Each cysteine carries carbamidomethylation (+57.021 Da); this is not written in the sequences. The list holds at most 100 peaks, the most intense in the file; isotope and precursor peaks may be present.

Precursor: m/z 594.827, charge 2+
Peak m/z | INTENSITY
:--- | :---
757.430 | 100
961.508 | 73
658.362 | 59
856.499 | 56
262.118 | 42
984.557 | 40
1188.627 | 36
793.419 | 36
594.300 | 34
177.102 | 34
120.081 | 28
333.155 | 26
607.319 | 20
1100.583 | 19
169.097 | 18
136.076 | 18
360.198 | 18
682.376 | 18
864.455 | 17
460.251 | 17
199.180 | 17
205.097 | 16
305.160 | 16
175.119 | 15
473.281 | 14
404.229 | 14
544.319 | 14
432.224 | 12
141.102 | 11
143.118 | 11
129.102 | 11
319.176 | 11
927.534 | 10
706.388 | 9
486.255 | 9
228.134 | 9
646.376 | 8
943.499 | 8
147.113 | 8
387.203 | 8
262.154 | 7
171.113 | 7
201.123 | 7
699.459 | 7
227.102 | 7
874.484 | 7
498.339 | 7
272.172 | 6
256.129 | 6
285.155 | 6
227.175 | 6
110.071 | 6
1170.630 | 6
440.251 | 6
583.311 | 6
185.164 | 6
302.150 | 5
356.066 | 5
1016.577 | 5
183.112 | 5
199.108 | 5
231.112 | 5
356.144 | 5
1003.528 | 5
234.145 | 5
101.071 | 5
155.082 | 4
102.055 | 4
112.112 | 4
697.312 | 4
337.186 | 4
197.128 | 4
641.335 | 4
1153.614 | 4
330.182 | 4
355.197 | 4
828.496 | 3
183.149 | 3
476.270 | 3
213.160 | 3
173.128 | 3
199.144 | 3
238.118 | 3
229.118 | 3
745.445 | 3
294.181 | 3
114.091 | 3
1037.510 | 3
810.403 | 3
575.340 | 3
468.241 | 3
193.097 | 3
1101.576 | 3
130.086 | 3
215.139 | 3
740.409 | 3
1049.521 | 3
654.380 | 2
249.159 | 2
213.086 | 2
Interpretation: GFGAVVNALGQR - 99%
Modified residues: none
Formula: C52H85N17O15
Calculated monoisotopic mass: 1187.6411 Da
Share of listed intensity explained: 47%
Backbone bonds with an ion: 9 of 11
Observed mass: 1187.639 Da
What each peak is: 757.430 (y7+); 658.362 (y6+); 856.499 (y8+); 262.118 (b3+); 984.557 (y10+); 177.102 (a2+); 120.081 (imm(F)); 333.155 (b4+); 360.198 (y3+); 205.097 (b2+); 305.160 (a4+); 175.119 (y1+); 473.281 (y4+); 404.229 (a5+); 544.319 (y5+); 432.224 (b5+); 143.118 (int(AV-CO)); 927.534 (y9+); 228.134 (int(GAV)); 171.113 (int(AV)); 285.155 (int(VNA)); 101.071 (imm(Q)); 641.335 (y6-NH3+); 199.144 (int(VV)); 740.409 (y7-NH3+)

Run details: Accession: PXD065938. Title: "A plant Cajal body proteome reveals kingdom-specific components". Origin (species): Nicotiana benthamiana. Recorded for this sample: material: leaf nuclear fractions and isolated Cajal bodies; extract: fluorescence-activated sorted nuclei and particles, crosslink reversed; method: label-free, Orbitrap Exploris 480, top20 HCD; pooled peak list. Proteins were subjected to digestion with trypsin. Fragment peaks have been charge-reduced to 1+ wherever their charge could be determined.